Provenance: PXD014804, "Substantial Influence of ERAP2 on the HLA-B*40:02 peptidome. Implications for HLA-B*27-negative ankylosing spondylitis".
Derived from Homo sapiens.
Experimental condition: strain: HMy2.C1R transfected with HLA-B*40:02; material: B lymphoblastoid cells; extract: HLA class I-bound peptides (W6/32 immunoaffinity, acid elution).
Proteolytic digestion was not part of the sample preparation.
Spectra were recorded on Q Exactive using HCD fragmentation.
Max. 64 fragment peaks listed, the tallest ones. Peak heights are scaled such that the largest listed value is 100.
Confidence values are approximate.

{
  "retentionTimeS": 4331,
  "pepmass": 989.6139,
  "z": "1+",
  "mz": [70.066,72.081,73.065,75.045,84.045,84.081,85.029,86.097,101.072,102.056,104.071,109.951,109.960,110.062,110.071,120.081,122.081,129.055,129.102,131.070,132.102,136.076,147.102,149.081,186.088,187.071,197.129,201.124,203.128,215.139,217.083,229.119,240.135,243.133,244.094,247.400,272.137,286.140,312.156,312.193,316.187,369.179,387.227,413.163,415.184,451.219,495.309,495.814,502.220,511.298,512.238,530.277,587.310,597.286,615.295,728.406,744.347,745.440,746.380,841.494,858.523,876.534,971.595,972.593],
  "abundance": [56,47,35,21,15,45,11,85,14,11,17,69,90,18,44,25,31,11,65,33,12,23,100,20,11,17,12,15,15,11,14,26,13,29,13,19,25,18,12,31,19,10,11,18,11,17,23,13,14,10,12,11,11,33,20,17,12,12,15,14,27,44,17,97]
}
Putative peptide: RDFKVVLL
P(correct): 0.90
Mods: none; Molecular formula: C47H80N12O11; Explained intensity: 26%; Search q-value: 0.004; From protein: Replication factor C subunit 3 (RFC3, P40938); Measured neutral mass: 988.607 Da
Fragment annotation: imm V 72.081 | imm K-17 84.081 | imm L/I 86.097 | imm F 120.081 | y(1) 132.102 | b(2) 272.137 | b(4)-17 530.277 | b(6)-17 728.406 | b(6) 745.440 | b(7)-17 841.494 | b(7) 858.523 | parent-18 971.595 | parent-17 972.593